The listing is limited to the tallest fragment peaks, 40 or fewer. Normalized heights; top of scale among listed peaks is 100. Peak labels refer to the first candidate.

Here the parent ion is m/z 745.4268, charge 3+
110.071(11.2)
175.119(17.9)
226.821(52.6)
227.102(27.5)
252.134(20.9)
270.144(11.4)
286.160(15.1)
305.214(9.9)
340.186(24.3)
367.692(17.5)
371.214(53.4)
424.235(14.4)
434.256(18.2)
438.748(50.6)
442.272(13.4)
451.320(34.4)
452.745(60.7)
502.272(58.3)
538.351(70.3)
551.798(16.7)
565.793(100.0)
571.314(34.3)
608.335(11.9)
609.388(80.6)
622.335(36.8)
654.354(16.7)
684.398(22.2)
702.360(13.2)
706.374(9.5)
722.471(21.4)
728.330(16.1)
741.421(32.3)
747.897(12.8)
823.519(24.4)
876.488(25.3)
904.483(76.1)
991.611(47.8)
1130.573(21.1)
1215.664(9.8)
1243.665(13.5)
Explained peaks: 451.320 y_1+ | 538.351 y_2+ | 609.388 y_3+ | 722.471 y_4+ | 823.519 y_5+ | 991.611 y_7+ | 434.256 b_1+ | 571.314 b_2+ | 286.160 b_2++ | 684.398 b_3+ | 741.421 b_4+ | 371.214 b_4++ | 904.483 b_5+ | 452.745 b_5++ | 1130.573 b_7+ | 565.793 b_7++ | 1243.665 b_8+ | 622.335 b_8++ | 706.374 b_10++ | 747.897 b_11-H2O++ | 876.488 a_5+ | 1215.664 a_8+ | 227.102 int PE | 252.134 int PAT-H2O | 270.144 int PAT | 340.186 int PEL | 110.071 immonium H | 305.214 whole tag
Match: (+304.21)-EHLGYPELPATIASK(+304.21), very high
Error: -0.8 ppm; Intensity explained: 76%; Backbone bonds with an ion: 12 of 14; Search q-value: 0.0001; Stretches of unproven order: P6-E7, P9-A10

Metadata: Cleaved with trypsin. Mass spectrometer used: Orbitrap Fusion Lumos.